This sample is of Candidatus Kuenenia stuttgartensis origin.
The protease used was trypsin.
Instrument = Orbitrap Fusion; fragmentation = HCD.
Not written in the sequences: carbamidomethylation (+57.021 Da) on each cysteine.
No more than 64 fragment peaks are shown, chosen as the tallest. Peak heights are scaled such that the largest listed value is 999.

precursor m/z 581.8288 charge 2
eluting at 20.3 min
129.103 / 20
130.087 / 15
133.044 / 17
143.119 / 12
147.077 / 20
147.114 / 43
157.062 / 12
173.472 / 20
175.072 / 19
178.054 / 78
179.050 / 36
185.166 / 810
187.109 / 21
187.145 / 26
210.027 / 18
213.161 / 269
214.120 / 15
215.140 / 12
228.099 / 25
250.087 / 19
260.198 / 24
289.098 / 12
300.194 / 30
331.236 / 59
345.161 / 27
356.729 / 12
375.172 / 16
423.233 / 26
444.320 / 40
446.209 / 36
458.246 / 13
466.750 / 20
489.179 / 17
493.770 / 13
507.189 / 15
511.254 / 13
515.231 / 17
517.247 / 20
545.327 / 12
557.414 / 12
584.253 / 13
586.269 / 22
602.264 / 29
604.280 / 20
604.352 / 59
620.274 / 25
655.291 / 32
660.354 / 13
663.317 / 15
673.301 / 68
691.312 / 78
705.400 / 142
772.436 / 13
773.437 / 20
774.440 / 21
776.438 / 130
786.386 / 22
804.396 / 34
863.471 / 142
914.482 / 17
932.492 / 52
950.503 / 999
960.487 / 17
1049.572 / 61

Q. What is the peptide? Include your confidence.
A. LVSSATCLAIK [confident, 99%]

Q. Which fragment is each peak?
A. 129.103 y1-H2O, 130.087 y1-NH3, 133.044 immonium C(cam), 147.077 int. SS-CO, 147.114 y1, 157.062 int. SS-H2O, 175.072 int. SS, 185.166 a2, 187.109 int. VS, 213.161 b2, 260.198 y2, 300.194 b3, 331.236 y3, 345.161 int. CLA, 375.172 int. TCL, 423.233 y8-H2O^2+, 444.320 y4, 446.209 int. ATCL, 458.246 int. CLAI, 466.750 y9-H2O^2+, 604.352 y5, 705.400 y6, 776.438 y7, 863.471 y8, 932.492 y9-H2O, 950.503 y9, 1049.572 y10

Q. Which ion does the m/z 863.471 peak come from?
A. The peak at m/z 863.471 is y8: the last 8 residues (SATCLAIK), charge 1+.

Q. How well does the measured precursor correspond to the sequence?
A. Expected m/z 581.8286; deviation +0.3 ppm.